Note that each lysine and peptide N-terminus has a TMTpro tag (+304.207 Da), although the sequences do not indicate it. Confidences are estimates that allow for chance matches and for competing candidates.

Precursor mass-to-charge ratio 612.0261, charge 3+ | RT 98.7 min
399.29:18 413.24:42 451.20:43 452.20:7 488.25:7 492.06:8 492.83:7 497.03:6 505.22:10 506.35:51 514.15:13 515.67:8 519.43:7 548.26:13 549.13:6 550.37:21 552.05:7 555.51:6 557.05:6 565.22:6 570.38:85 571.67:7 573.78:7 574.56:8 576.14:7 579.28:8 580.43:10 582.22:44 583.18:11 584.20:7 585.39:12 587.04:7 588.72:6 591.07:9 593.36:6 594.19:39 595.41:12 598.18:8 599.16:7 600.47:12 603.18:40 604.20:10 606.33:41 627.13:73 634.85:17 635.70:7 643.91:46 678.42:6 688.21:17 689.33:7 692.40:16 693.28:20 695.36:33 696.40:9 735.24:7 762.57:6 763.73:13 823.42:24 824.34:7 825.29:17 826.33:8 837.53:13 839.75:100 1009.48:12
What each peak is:
y1 +K	451.20
y2 +M	582.22
y3 +L	695.36
y4 +Q	823.42
y5 +W	1009.48
y5^2+	505.22
y6^2+ +H	573.78
b4	688.21
b5 +H	825.29
b5^2+	413.24
b6^2+ +W	506.35
b7^2+ +Q	570.38
b8^2+ +L	627.13
b9^2+ +M	692.40
y1 isotope	452.20
y2 isotope	583.18
b4 isotope	689.33
y3 isotope	696.40
y4 isotope	824.34
b5 isotope	826.33
Best candidate: ALQAHWQLMK
Assignment confidence: 99%
Mods: only the fixed ones
Calculated monoisotopic mass: 1833.0580 Da
Error: -0.9 ppm
Bond coverage: 6 of 9
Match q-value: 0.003
Species: Homo sapiens
Precursor neutral mass: 1833.056 Da

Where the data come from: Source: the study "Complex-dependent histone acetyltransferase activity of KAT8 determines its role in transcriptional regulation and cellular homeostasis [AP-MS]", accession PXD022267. Biological source: Homo sapiens. Proteins were digested with trypsin. Spectra were recorded on Orbitrap Fusion Lumos using CID fragmentation. Low-resolution MS/MS; allow 0.5 m/z on fragment masses.